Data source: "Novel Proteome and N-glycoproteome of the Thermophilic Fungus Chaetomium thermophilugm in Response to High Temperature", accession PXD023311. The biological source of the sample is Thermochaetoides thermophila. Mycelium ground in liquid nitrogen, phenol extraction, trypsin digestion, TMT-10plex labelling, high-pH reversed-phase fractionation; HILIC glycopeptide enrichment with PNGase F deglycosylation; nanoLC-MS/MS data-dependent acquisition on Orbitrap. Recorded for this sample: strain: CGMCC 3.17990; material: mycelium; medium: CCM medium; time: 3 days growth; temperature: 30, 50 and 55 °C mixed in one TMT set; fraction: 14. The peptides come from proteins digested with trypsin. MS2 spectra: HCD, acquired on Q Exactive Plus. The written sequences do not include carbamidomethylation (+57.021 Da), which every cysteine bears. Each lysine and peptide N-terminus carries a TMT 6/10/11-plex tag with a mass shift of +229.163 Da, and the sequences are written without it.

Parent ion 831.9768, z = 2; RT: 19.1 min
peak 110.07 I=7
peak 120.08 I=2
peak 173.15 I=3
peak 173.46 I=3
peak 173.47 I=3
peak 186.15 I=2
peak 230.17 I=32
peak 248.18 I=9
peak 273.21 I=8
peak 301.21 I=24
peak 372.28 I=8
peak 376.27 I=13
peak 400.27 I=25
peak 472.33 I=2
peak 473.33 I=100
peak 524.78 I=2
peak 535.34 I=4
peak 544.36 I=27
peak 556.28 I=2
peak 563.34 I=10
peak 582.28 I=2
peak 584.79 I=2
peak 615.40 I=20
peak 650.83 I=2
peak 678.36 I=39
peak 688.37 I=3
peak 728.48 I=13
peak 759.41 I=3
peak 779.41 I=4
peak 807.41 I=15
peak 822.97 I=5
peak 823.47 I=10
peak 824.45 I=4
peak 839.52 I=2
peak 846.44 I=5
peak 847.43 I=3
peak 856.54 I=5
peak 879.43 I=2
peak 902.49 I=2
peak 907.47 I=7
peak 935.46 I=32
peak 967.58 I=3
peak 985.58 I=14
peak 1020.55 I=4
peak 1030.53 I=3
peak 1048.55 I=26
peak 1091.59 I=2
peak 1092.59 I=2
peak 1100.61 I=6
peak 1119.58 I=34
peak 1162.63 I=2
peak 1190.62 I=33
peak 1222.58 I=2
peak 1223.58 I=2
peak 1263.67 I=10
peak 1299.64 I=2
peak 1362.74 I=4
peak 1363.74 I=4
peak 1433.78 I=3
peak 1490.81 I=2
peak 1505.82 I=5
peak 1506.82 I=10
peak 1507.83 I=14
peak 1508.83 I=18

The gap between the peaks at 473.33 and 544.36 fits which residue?
The residue matching the gap of 71.03 is alanine (A), residue mass 71.04.

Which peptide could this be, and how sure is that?
AVYDEQLAAPK [firm]

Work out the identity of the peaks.
cleaved tag 230.17, a1 273.21, b1 301.21, a2 372.28, y1 376.27, b2 400.27, y2 473.33, a3 535.34, y3 544.36, b3 563.34, y4 615.40, b4 678.36, y5 728.48, a5 779.41, b5 807.41, precursor-H2O²⁺ 822.97, precursor-NH3²⁺ 823.47, y6-NH3 839.52, y6 856.54, a6 907.47, b6 935.46, y7-H2O 967.58, y7 985.58, a7 1020.55, b7 1048.55, a8 1091.59, a8 M+1 1092.59, y8 1100.61, b8 1119.58, a9 1162.63, b9 1190.62, y9 1263.67, y10 1362.74, y10 M+1 1363.74

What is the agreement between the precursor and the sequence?
Calculation gives m/z 831.9770, hence an error of -0.2 ppm.